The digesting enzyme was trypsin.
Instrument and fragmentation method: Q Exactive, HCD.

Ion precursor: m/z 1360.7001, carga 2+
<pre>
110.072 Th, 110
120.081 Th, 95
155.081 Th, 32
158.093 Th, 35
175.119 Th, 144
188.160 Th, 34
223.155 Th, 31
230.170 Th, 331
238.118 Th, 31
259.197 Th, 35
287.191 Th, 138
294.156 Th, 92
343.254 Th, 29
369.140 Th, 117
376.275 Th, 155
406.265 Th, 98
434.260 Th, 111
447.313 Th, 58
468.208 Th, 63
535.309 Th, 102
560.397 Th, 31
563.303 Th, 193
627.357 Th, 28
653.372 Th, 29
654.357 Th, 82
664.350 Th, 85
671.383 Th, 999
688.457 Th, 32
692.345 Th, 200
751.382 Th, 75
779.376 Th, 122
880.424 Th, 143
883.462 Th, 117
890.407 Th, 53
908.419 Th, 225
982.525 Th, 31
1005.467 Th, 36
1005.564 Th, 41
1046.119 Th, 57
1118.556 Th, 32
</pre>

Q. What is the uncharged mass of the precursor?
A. M = (m/z − 1.00728) × 2 = 2719.386 Da.

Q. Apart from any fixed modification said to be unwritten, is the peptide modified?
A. Yes. Reportable: a TMT 6/10/11-plex tag on the N-terminus.

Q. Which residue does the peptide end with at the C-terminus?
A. Arginine, symbol R.

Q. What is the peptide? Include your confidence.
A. (+229.16)-GFEESEPLTGFLTTVPDGPTQLR
Posterior probability: 98%
Could also be: -

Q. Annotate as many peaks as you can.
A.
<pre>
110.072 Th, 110 [?]
120.081 Th, 95 [F immonium]
155.081 Th, 32 [int GP]
158.093 Th, 35 [y1-NH3]
175.119 Th, 144 [y1]
188.160 Th, 34 [?]
223.155 Th, 31 [?]
230.170 Th, 331 [whole tag]
238.118 Th, 31 [?]
259.197 Th, 35 [a1]
287.191 Th, 138 [b1]
294.156 Th, 92 [?]
343.254 Th, 29 [?]
369.140 Th, 117 [?]
376.275 Th, 155 [?]
406.265 Th, 98 [a2]
434.260 Th, 111 [b2]
447.313 Th, 58 [?]
468.208 Th, 63 [int PDGPT]
535.309 Th, 102 [a3]
560.397 Th, 31 [?]
563.303 Th, 193 [b3]
627.357 Th, 28 [?]
653.372 Th, 29 [y6-H2O]
654.357 Th, 82 [y6-NH3]
664.350 Th, 85 [a4]
671.383 Th, 999 [y6]
688.457 Th, 32 [?]
692.345 Th, 200 [b4]
751.382 Th, 75 [a5]
779.376 Th, 122 [b5]
880.424 Th, 143 [a6]
883.462 Th, 117 [y8]
890.407 Th, 53 [b6-H2O]
908.419 Th, 225 [b6]
982.525 Th, 31 [y9]
1005.467 Th, 36 [b7]
1005.564 Th, 41 [?]
1046.119 Th, 57 [?]
1118.556 Th, 32 [b8]
</pre>

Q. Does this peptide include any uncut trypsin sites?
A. No.